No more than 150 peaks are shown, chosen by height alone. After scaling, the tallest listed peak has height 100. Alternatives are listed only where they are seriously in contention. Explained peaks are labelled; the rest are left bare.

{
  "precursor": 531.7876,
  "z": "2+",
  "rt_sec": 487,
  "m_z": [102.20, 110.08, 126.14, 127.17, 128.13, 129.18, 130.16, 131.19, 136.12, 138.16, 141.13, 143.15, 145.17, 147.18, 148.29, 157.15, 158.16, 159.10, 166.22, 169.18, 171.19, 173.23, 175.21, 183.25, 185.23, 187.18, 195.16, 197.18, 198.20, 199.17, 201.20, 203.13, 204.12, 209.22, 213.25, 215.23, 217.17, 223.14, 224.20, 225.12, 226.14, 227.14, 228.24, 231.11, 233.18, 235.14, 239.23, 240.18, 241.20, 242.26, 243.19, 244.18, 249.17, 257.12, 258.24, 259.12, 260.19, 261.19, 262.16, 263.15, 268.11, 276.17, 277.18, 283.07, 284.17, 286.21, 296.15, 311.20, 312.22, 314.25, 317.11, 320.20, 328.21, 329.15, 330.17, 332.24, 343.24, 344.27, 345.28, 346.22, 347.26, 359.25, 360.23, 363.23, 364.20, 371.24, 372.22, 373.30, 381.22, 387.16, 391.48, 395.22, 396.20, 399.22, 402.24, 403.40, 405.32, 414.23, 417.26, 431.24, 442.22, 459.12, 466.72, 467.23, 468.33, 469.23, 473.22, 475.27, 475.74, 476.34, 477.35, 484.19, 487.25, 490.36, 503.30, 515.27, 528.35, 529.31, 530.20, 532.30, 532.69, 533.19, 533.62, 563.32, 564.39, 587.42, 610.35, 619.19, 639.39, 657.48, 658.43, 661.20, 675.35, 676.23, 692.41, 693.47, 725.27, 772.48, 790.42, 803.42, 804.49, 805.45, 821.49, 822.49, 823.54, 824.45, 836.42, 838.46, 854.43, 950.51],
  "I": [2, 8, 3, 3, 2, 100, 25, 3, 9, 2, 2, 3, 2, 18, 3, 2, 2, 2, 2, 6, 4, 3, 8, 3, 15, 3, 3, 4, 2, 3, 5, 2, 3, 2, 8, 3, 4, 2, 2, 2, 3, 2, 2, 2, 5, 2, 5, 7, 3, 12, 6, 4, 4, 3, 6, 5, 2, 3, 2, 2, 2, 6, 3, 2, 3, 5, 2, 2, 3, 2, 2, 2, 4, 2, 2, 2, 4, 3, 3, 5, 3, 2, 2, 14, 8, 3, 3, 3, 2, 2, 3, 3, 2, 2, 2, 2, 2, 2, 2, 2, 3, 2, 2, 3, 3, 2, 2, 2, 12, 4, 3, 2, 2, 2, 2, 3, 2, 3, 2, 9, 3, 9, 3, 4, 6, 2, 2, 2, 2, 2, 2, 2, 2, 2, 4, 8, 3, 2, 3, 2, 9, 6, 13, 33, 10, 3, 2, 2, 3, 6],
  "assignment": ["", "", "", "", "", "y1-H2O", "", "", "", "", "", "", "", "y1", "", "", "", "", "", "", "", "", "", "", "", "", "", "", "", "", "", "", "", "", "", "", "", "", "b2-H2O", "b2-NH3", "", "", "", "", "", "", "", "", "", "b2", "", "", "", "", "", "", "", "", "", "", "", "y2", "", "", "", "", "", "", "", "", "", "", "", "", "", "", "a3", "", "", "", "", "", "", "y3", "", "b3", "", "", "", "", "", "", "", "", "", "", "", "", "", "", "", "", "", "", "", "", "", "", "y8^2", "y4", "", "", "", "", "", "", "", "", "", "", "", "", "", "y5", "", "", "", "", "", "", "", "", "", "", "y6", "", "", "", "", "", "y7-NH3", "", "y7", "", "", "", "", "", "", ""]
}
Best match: LKEESISEK
Confidence in the match: 99%
Competing matches: none in contention
PTMs: none
Chemical formula: C45H79N11O18
Calculated monoisotopic mass: 1061.5605 Da
Error: +0.2 ppm
Intensity explained: 30%
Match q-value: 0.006
Protein: Cytokine-like nuclear factor N-PAC (LOC550663, A0A7M7TFK2)
Precursor neutral mass: 1061.561 Da
Residues whose order the peaks leave open: none

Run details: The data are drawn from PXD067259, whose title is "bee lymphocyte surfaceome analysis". The specimen is from Apis mellifera. Sample details: material: hemocytes; extract: cell-surface tryptic shaving peptides. The proteins had been digested by trypsin. Spectra were recorded on Orbitrap Exploris 240 using HCD fragmentation. Fragments were measured at unit resolution, so match them within 0.5 m/z.